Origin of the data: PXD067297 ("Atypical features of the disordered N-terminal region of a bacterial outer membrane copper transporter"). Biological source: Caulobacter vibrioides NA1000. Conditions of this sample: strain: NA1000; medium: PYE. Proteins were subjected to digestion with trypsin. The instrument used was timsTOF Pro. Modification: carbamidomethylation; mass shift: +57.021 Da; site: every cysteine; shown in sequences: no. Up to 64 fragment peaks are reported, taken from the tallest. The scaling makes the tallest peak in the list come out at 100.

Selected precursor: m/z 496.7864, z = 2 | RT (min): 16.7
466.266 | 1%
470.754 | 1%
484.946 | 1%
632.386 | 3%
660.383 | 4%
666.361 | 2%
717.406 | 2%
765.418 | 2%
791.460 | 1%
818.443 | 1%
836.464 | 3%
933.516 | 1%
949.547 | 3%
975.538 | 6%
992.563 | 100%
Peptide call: RAVYGLGTR
Conf.: 90%
Modifications: none | Theoretical neutral mass: 991.5563 Da | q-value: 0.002 | From protein: Poly(A) polymerase/tRNA-nucleotidyltransferase (CCNA_00413, A0A0H3C6S6) | Protein positions: 318-326 | Species: Caulobacter vibrioides | Order not fixed by the main ion series: Y4-L6
Peak labels: 632.386 -> a6; 660.383 -> b6; 666.361 -> y6; 717.406 -> b7; 765.418 -> y7; 818.443 -> b8; 836.464 -> y8; 992.563 -> precursor